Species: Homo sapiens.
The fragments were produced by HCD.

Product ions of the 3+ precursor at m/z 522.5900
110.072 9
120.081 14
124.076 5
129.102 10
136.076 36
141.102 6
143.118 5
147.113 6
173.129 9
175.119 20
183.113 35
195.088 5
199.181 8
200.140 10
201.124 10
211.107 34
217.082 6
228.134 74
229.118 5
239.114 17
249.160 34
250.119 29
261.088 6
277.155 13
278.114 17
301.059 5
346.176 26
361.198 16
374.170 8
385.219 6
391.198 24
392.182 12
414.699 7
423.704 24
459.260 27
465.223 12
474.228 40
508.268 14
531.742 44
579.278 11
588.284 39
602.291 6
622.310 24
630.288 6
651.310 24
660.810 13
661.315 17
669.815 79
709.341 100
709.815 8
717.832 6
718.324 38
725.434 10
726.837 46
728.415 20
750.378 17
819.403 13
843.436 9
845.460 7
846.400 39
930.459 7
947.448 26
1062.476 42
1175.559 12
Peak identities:
m/z 110.072: Imm-H
m/z 120.081: Imm-F
m/z 136.076: Imm-Y
m/z 175.119: y(1)
m/z 200.140: a(2)
m/z 201.124: int LD-CO
m/z 211.107: b(2)-NH3
m/z 217.082: int DT
m/z 228.134: b(2)
m/z 229.118: int LD
m/z 239.114: int TH
m/z 249.160: int YL-CO
m/z 250.119: int NY-CO
m/z 277.155: int YL
m/z 278.114: int NY
m/z 361.198: y(2)
m/z 374.170: b(3)-NH3
m/z 391.198: b(3)
m/z 392.182: int YLD
m/z 414.699: y(6)-H2O++
m/z 423.704: y(6)++
m/z 465.223: y(7)-H2O++
m/z 474.228: y(7)++
m/z 508.268: y(3)
m/z 531.742: y(8)++
m/z 579.278: y(9)-H2O++
m/z 588.284: y(9)++
m/z 622.310: y(4)
m/z 660.810: y(10)-H2O++
m/z 661.315: y(10)-H2O++ 13C
m/z 669.815: y(10)++
m/z 709.341: y(5)
m/z 717.832: y(11)-H2O++
m/z 718.324: y(11)-NH3++
m/z 726.837: y(11)++
m/z 846.400: y(6)
m/z 947.448: y(7)
m/z 1062.476: y(8)
m/z 1175.559: y(9)
Top hit: INYLDTHSNFWR
Confidence in the match: confident, 99%
Modified residues: none
Monoisotopic mass: 1564.7423 Da
Precursor error: +3.8 ppm